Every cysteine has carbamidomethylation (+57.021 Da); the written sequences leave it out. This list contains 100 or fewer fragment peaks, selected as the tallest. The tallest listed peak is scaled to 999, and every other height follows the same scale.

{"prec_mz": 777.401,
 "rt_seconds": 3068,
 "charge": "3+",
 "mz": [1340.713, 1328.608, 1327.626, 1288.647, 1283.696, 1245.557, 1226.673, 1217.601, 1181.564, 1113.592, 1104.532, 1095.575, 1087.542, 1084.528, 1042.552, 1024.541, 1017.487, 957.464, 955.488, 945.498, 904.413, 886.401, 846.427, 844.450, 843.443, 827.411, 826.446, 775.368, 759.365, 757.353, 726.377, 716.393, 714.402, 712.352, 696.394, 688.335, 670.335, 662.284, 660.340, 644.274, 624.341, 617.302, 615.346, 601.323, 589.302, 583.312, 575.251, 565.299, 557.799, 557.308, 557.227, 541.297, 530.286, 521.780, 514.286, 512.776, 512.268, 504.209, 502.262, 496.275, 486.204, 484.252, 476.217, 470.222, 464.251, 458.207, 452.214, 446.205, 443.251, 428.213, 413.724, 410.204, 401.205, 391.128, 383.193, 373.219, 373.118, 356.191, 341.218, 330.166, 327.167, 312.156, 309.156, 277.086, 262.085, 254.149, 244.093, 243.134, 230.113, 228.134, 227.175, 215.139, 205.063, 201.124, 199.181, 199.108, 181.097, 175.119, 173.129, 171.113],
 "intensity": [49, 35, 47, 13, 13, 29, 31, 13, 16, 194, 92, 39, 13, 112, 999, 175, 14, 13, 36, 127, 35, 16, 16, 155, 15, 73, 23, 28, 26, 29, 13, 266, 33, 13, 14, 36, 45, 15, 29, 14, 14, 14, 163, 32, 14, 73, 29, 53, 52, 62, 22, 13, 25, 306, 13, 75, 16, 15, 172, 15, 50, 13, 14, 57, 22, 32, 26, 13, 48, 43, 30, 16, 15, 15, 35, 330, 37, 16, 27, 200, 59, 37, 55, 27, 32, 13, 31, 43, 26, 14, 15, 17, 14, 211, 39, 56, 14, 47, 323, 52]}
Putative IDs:
1) SIELSALEM(+15.99)GGLAPTQTLEPTR (firm)
Calculated mass: 2329.1835 Da | Matched intensity: 78% | Backbone bonds with an ion: 19 of 21 | Source protein: Glutamate receptor ionotropic, delta-1 (GRID1, Q9ULK0) | Species: Homo sapiens | Observed mass: 2329.181 Da
Annotated peaks: {"175.119": "y1", "373.219": "y3", "502.262": "y4", "615.346": "y5", "716.393": "y6", "844.450": "y7", "945.498": "y8", "1042.552": "y9", "521.780": "y9^2", "1113.592": "y10", "1226.673": "y11", "1283.696": "y12", "1340.713": "y13", "201.124": "b2", "330.166": "b3", "443.251": "b4", "530.286": "b5", "601.323": "b6", "714.402": "b7", "843.443": "b8", "1104.532": "b11", "1217.601": "b12", "1288.647": "b13", "356.191": "y3-17", "484.252": "y4-18", "826.446": "y7-18", "413.724": "y7-18^2", "464.251": "y8-18^2", "1024.541": "y9-18", "512.776": "y9-18^2", "1095.575": "y10-18", "312.156": "b3-18", "512.268": "b5-18", "583.312": "b6-18", "696.394": "b7-18", "173.129": "a2", "171.113": "internal GL", "181.097": "internal PT-18", "199.108": "internal PT", "205.063": "internal M(+15.99)G", "215.139": "internal TL", "228.134": "internal GGL", "230.113": "internal TQ", "243.134": "internal IE", "262.085": "internal M(+15.99)GG", "277.086": "internal EM(+15.99)", "309.156": "internal PTQ-18", "327.167": "internal PTQ", "391.128": "internal EM(+15.99)GG", "401.205": "internal ELSA", "428.213": "internal PTQT", "541.297": "internal PTQTL"}

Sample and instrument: The biological source of the sample is Homo sapiens. Fragmentation technique: HCD.